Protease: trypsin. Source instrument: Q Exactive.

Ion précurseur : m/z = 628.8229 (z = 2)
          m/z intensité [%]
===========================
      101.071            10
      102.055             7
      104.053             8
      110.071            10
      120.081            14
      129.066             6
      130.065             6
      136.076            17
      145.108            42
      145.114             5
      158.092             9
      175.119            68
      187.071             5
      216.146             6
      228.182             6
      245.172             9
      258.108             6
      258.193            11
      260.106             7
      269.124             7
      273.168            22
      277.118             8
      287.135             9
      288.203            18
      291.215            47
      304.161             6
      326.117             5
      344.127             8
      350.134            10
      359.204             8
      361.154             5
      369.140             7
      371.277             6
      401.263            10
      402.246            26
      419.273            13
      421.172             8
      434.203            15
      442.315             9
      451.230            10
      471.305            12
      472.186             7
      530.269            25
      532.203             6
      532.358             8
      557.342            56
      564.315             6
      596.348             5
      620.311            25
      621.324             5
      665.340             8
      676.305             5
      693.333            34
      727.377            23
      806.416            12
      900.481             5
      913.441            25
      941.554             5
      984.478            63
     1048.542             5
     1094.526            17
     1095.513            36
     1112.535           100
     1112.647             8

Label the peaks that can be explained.
101.071 → immonium Q
102.055 → immonium E
120.081 → immonium F
136.076 → immonium Y
145.108 → whole tag
158.092 → y(1)-17
175.119 → y(1)
245.172 → a(1)
273.168 → b(1)
287.135 → y(2)-17
304.161 → y(2)
350.134 → YDA internal
434.203 → y(3)-17
451.230 → y(3)
620.311 → p-17(2+)
806.416 → b(6)
913.441 → y(7)
984.478 → y(8)

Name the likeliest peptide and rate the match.
(+144.10)-QAIYDAFER, confident, 98%

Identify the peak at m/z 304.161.
At m/z 304.161: y(2), corresponding to the last 2 residues (ER), charge 1+.

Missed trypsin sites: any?
No missed cleavages.

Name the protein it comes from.
Protein ABHD18 (Abhd18, Q8C1A9), residues 449 to 457.